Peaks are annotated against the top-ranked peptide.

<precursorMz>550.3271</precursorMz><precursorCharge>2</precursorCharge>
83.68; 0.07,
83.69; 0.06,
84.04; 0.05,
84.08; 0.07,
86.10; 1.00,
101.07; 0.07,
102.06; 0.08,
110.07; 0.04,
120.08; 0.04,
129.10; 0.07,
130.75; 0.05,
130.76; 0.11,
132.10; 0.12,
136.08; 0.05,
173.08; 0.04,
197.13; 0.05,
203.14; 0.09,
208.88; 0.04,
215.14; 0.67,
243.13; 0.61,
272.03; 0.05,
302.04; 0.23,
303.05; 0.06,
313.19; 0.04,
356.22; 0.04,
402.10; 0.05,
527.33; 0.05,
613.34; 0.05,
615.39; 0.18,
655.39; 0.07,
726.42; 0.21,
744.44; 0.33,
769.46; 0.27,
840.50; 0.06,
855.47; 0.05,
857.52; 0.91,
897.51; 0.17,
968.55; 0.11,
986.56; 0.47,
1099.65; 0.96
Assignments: {"132.10": "y1", "203.14": "y2", "615.39": "y5", "744.44": "y6", "857.52": "y7", "986.56": "y8", "243.13": "b2", "356.22": "b3", "769.46": "b6", "897.51": "b7", "968.55": "b8", "313.19": "y3-18", "726.42": "y6-18", "840.50": "y7-17", "215.14": "a2", "1099.65": "precursor", "527.33": "int(LERK)", "84.04": "Imm-E-18", "84.08": "Imm-K-17", "86.10": "Imm-L/I", "101.07": "Imm-Q", "102.06": "Imm-E"}
Assignment: LELERKQAL
Chance of being right: 90%
Competing matches: LELLRGSQAI (confidence 10%)
Formula: C48H86N14O15 | Monoisotopic mass: 1098.6397 Da | Precursor error: -0.1 ppm | Bonds covered: 7 of 8 | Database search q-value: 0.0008 | From protein: Switch-associated protein 70 (SWAP70, Q9UH65) | Taxon: Homo sapiens | Observed mass: 1098.640 Da | Residues the ladder does not order: R5-K6

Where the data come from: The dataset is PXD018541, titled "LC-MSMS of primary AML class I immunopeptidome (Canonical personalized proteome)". Derived from Homo sapiens. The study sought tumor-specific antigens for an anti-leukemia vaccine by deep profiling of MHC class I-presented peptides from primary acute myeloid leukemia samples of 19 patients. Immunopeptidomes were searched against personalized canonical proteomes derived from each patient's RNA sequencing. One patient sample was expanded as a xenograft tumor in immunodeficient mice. Sample conditions: material: leukemic blasts; clinical group: acute myeloid leukemia; extract: MHC class I peptides. The peptides were not produced by a protease digestion step. Measured on Q Exactive HF.